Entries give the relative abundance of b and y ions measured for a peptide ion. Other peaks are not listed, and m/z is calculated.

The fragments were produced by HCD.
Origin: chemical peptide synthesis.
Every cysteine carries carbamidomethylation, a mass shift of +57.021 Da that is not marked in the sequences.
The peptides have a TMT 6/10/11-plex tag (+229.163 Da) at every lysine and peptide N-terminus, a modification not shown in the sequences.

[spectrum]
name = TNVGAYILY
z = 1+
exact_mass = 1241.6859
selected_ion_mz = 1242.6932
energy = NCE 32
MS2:
m/z=295.17, I=2 "y2" | m/z=331.22, I=16 "b1" | m/z=445.26, I=43 "b2" | m/z=544.33, I=39 "b3" |
m/z=601.35, I=42 "b4" | m/z=672.39, I=87 "b5" | m/z=835.45, I=100 "b6" | m/z=948.54, I=46 "b7" |
m/z=1061.62, I=15 "b8"

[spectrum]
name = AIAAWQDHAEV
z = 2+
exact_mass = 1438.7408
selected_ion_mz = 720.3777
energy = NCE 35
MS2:
m/z=301.21, I=21 "b1" | m/z=414.29, I=26 "b2" | m/z=455.22, I=14 "y4" | m/z=485.33, I=39 "b3" |
m/z=556.37, I=90 "b4" | m/z=561.80, I=92 "b8(2+)" | m/z=570.25, I=4 "y5" | m/z=597.32, I=36 "b9(2+)" |
m/z=661.84, I=37 "b10(2+)" | m/z=698.31, I=1 "y6" | m/z=742.44, I=35 "b5" | m/z=870.50, I=28 "b6" |
m/z=884.39, I=2 "y7" | m/z=985.53, I=100 "b7" | m/z=1122.59, I=2 "b8" | m/z=1139.55, I=1 "y10"

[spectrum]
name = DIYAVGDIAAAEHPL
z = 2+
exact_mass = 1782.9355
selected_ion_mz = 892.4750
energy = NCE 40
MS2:
m/z=229.15, I=52 "y2" | m/z=345.20, I=64 "b1" | m/z=366.21, I=6 "y3" | m/z=458.28, I=42 "b2" |
m/z=621.34, I=53 "b3" | m/z=692.38, I=93 "b4" | m/z=791.45, I=30 "b5" | m/z=848.47, I=10 "b6" |
m/z=963.50, I=100 "b7" | m/z=1076.58, I=11 "b8" | m/z=1147.62, I=11 "b9" | m/z=1218.66, I=7 "b10" |
m/z=1289.69, I=3 "b11" | m/z=1418.74, I=1 "b12"

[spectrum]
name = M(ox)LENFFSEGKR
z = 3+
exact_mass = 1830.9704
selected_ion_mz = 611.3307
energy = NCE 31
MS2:
m/z=175.12, I=28 "y1" | m/z=295.20, I=100 "y3(2+)" | m/z=359.72, I=8 "y4(2+)" | m/z=377.21, I=10 "b1" |
m/z=403.24, I=8 "y5(2+)" | m/z=476.77, I=6 "y6(2+)" | m/z=490.29, I=6 "b2" | m/z=550.31, I=6 "y7(2+)" |
m/z=607.33, I=38 "y8(2+)" | m/z=619.33, I=13 "b3" | m/z=671.85, I=18 "y9(2+)" | m/z=718.44, I=2 "y4" |
m/z=728.39, I=43 "y10(2+)" | m/z=733.38, I=20 "b4" | m/z=829.44, I=17 "b10(2+)" | m/z=880.44, I=20 "b5" |
m/z=952.54, I=4 "y6" | m/z=1027.51, I=4 "b6" | m/z=1099.61, I=1 "y7" | m/z=1114.54, I=1 "b7" |
m/z=1213.65, I=2 "y8" | m/z=1243.59, I=7 "b8"

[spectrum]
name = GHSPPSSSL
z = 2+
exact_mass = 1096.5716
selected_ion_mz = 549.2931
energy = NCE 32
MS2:
m/z=132.10, I=6 "y1" | m/z=219.13, I=16 "y2" | m/z=304.67, I=14 "b4(2+)" | m/z=306.17, I=4 "y3" |
m/z=353.20, I=9 "b5(2+)" | m/z=396.71, I=22 "b6(2+)" | m/z=424.25, I=33 "b2" | m/z=440.23, I=12 "b7(2+)" |
m/z=483.75, I=21 "b8(2+)" | m/z=490.25, I=16 "y5" | m/z=511.28, I=100 "b3" | m/z=587.30, I=58 "y6" |
m/z=608.34, I=6 "b4" | m/z=674.34, I=6 "y7" | m/z=792.42, I=11 "b6" | m/z=879.45, I=6 "b7"

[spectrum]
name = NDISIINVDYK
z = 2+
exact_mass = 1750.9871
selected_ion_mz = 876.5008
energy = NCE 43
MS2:
m/z=344.21, I=18 "b1" | m/z=376.28, I=22 "y1" | m/z=459.24, I=100 "b2" | m/z=539.34, I=41 "y2" |
m/z=572.32, I=22 "b3" | m/z=654.37, I=9 "y3" | m/z=659.36, I=40 "b4" | m/z=753.43, I=4 "y4" |
m/z=772.44, I=14 "b5" | m/z=867.48, I=5 "y5" | m/z=885.52, I=6 "b6" | m/z=980.56, I=3 "y6" |
m/z=999.57, I=5 "b7" | m/z=1180.68, I=1 "y8" | m/z=1213.66, I=2 "b9"

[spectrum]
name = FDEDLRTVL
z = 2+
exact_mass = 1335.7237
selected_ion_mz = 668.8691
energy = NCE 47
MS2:
m/z=132.10, I=4 "y1" | m/z=231.17, I=9 "y2" | m/z=332.22, I=2 "y3" | m/z=377.24, I=18 "b1" |
m/z=488.32, I=54 "y4" | m/z=492.27, I=54 "b2" | m/z=503.26, I=6 "b6(2+)" | m/z=601.40, I=71 "y5" |
m/z=621.31, I=23 "b3" | m/z=716.43, I=4 "y6" | m/z=736.34, I=100 "b4" | m/z=845.47, I=7 "y7" |
m/z=849.42, I=10 "b5" | m/z=960.50, I=5 "y8"

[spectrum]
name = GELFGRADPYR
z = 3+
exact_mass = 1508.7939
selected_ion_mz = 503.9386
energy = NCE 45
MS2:
m/z=175.12, I=72 "y1" | m/z=218.12, I=1 "y3(2+)" | m/z=287.19, I=9 "b1" | m/z=338.18, I=8 "y2" |
m/z=416.23, I=67 "b2" | m/z=435.24, I=100 "y3" | m/z=445.26, I=12 "b6(2+)" | m/z=480.78, I=1 "b7(2+)" |
m/z=529.32, I=34 "b3" | m/z=538.29, I=30 "b8(2+)" | m/z=550.26, I=2 "y4" | m/z=621.30, I=3 "y5" |
m/z=676.39, I=10 "b4" | m/z=733.41, I=8 "b5"

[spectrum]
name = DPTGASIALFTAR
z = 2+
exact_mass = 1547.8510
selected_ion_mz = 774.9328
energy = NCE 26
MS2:
m/z=175.12, I=13 "y1" | m/z=345.20, I=100 "b1" | m/z=942.51, I=7 "b8" | m/z=1055.59, I=13 "b9" |
m/z=1204.67, I=87 "y12"

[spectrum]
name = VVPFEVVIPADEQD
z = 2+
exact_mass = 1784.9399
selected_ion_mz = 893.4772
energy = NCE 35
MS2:
m/z=134.04, I=4 "y1" | m/z=262.10, I=18 "y2" | m/z=329.24, I=42 "b1" | m/z=428.31, I=100 "b2" |
m/z=506.17, I=4 "y4" | m/z=577.21, I=2 "y5" | m/z=672.43, I=10 "b4" | m/z=674.26, I=54 "y6" |
m/z=787.35, I=3 "y7" | m/z=801.47, I=66 "b5" | m/z=900.54, I=66 "b6" | m/z=999.61, I=63 "b7" |
m/z=1112.69, I=20 "b8"